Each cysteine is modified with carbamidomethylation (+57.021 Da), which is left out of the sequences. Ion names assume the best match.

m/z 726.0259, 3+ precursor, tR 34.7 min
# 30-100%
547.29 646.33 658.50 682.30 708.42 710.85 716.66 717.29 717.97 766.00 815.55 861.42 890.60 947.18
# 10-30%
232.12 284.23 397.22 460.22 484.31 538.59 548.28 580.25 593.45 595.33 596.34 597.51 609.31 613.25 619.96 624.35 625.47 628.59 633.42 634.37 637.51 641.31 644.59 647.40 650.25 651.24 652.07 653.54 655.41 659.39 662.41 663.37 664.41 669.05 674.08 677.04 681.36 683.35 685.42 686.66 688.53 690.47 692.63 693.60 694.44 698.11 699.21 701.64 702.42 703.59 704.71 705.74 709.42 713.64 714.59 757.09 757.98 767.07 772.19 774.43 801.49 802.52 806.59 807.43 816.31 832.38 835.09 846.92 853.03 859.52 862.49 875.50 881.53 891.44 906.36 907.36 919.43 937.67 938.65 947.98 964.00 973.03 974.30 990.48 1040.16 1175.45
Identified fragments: 232.12 [y2] | 284.23 [b2] | 397.22 [b3] | 460.22 [y4] | 484.31 [b4] | 547.29 [y5] | 548.28 [y5 iso1] | 595.33 [y11^2] | 646.33 [y6] | 647.40 [y6 iso1] | 658.50 [b11^2] | 766.00 [b13^2] | 774.43 [y7] | 815.55 [b14^2] | 846.92 [y15^2] | 861.42 [y8] | 862.49 [y8 iso1] | 890.60 [y16^2] | 947.18 [y17^2] | 973.03 [b17^2] | 990.48 [y9] | 1040.16 [y18^2]
Best match: PWLSPKYDAQESQVSLDGR
Match confidence: near certain, 99%
Next best: n/a
Modified residues: none
Precursor mass error: -1.7 ppm
Backbone bonds with an ion: 12 of 18
Peptide ends: one end was not made by the enzyme
Stretches of unproven order: P5-D8, A9-Q10, L16-D17, G18-R19

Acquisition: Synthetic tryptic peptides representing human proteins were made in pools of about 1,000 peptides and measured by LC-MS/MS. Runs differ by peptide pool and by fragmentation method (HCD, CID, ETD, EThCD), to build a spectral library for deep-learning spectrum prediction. Experimental condition: run type: standard; material: synthetic tryptic peptide pool. Recorded with CID fragmentation (instrument: Orbitrap Fusion ETD). The fragment scans are low resolution (about ±0.5 m/z). Source: synthetic peptides.